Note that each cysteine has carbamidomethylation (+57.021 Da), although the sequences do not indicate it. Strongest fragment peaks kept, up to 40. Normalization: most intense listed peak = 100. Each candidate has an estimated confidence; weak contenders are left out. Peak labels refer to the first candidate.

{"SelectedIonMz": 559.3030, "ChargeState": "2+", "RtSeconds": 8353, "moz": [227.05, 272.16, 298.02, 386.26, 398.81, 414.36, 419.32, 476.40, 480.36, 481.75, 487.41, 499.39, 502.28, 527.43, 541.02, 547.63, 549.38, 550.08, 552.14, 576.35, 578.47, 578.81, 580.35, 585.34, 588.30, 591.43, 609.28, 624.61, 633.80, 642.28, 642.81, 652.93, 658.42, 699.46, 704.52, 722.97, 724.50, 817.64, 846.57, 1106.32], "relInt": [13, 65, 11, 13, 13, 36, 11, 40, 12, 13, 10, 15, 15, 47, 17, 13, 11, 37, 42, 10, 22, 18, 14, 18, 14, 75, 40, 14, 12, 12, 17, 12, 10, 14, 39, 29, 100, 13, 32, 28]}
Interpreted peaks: y2 +PR at 272.16, y3 +F at 419.32, y4 +G at 476.40, y5 +D at 591.43, y6 +L at 704.52, y7 +L at 817.64, b4 at 414.36, b5 +L at 527.43, b7 +DG at 699.46, b8 +F at 846.57, a4 at 386.26, a5 at 499.39, precursor-H2O^2 at 550.08
Best match: GGWLLDGFPR
Estimated confidence: confident, 99%
Other candidates: nothing close
Mods: none; Chemical formula: C53H76N14O13; Precursor error: +17.7 ppm; Share of listed intensity explained: 45%; Bonds covered: 6 of 9; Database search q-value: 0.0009; Source protein: Adenylate kinase (adk, A0A975BBR9); Observed mass: 1116.591 Da; Residues the ladder does not order: G1-W3, P9-R10

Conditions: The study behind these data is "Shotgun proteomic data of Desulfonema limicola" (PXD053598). The sample derives from Desulfonema limicola str. Jadebusen. Sample conditions: strain: Jadebusen; material: cells; extract: whole-cell urea/thiourea lysate, tryptic in-solution digest (shotgun). Proteins were proteolysed with trypsin. MS/MS acquired on Bruker Daltonics amaZon series. Low-resolution MS/MS; allow 0.5 m/z on fragment masses.